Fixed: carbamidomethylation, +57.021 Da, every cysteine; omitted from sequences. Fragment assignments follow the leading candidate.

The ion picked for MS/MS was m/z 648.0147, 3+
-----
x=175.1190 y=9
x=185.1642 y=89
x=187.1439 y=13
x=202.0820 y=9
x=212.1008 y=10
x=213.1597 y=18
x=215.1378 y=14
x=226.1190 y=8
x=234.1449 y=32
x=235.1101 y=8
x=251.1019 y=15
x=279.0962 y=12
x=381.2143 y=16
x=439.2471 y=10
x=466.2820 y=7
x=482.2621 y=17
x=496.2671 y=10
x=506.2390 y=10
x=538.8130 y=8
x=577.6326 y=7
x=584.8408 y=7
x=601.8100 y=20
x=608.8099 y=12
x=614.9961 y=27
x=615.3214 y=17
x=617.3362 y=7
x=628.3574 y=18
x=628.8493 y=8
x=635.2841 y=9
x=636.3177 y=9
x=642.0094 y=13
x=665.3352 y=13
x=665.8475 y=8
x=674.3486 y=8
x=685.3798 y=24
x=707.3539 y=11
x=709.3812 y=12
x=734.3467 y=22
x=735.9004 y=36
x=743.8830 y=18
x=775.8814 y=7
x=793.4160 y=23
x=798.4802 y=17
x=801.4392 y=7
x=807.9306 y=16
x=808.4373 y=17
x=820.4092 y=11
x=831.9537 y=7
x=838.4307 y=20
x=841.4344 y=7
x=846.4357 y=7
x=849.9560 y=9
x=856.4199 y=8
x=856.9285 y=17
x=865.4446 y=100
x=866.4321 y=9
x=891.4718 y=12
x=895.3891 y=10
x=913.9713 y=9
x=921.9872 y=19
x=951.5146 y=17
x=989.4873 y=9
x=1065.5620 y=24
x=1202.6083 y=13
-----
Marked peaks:
234.1449	y2 +SK
381.2143	y3 +F
482.2621	y4 +T
709.3812	y6 +NI
838.4307	y7 +E
951.5146	y8 +L
1065.5620	y9 +N
1202.6083	y10 +H
601.8100	y10(2+)
743.8830	y13(2+) +NGI
807.9306	y14(2+) +K
865.4446	y15(2+) +D
921.9872	y16(2+) +I
614.9961	y16(3+)
213.1597	b2 +VI
439.2471	b8(2+)
496.2671	b9(2+) +N
617.3362	b11(2+) +LE
674.3486	b12(2+) +N
820.4092	y7-H2O
856.9285	y15-NH3(2+)
608.8099	b11-NH3(2+)
665.8475	b12-NH3(2+)
846.4357	b15-NH3(2+)
185.1642	a2
642.0094	p-H2O(3+)
187.1439	internal-IT-CO
215.1378	internal-IT
808.4373	y14(2+) 13C
Peptide: VIDKNGIHNLENITFSK
Reliability: 99%
Alternatives: nothing close
Mods: none
Calculated monoisotopic mass: 1941.0320 Da
Backbone bonds with an ion: 13 of 16
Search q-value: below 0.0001
Measured neutral mass: 1941.022 Da
Order not fixed by the main ion series: N5-I7, S16-K17

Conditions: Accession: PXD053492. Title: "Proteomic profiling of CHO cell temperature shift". The sample was sourced from Cricetulus griseus. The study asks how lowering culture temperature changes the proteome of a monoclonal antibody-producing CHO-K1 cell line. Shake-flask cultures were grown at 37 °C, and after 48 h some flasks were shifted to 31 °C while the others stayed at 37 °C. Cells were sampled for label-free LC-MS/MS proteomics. Experimental condition: strain: CHO-K1 (monoclonal antibody producing); material: cells; medium: SFM-II; treatment: temperature shift to 31 °C. Digestion was done with trypsin. Instrument used: Orbitrap Eclipse. Fragmentation used: HCD.